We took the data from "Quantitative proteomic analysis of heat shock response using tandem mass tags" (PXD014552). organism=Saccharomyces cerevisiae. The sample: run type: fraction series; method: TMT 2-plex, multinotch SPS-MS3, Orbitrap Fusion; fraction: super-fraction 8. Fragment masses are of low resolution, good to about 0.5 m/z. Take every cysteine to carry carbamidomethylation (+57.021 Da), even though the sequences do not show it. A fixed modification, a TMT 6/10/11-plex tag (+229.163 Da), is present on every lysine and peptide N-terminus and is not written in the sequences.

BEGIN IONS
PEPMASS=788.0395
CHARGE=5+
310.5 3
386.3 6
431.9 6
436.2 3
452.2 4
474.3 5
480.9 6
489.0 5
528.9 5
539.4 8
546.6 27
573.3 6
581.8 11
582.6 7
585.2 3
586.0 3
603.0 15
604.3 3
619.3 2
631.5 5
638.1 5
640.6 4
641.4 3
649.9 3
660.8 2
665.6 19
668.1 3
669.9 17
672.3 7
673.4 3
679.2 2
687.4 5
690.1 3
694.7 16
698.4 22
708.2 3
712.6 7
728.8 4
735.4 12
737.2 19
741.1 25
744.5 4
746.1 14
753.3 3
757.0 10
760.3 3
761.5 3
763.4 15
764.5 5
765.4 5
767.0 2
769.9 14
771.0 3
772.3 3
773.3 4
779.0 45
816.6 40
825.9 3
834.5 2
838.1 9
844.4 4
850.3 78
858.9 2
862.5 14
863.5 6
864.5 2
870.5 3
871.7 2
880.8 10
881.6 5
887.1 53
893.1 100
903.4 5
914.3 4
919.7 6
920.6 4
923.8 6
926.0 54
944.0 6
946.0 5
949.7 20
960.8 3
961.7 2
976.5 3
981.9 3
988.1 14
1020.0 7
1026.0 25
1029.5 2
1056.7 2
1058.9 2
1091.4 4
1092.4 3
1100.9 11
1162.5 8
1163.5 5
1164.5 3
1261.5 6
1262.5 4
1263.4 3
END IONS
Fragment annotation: y3 +KSR = 619.3; y13+++ = 698.4; y14+++ +Q = 741.1; y16+++ +LL = 816.6; y19+++ +VQT = 926.0; y22+++ +NDA = 1026.0; b2 +LM = 474.3; b4 +EC = 763.4; b5 +V = 862.5; b6 +N = 976.5; b7 +D = 1091.4; b8 +A = 1162.5; b8++ = 581.8; b9 +V = 1261.5; b11++ +QT = 746.1; a4 or y14-NH3+++ = 735.4; y17+++ or b13-H2O++ = 850.3; b4 iso1 = 764.5; b5 iso1 = 863.5; b7 iso1 = 1092.4; b8 iso1 = 1163.5; b9 iso1 = 1262.5
Best candidate: LMECVNDAVQTLLQGDDKLGKVSDKSR (near certain)
Modifications: only the fixed ones
Formula: C157[13C]16H295N41[15N]4O53S2
Monoisotopic mass: 3935.1631 Da
Mass error: -0.5 ppm
Source protein: Chromatin structure-remodeling complex protein RSC8 (RSC8, P43609)
Protein positions: 389-415
Species: Saccharomyces cerevisiae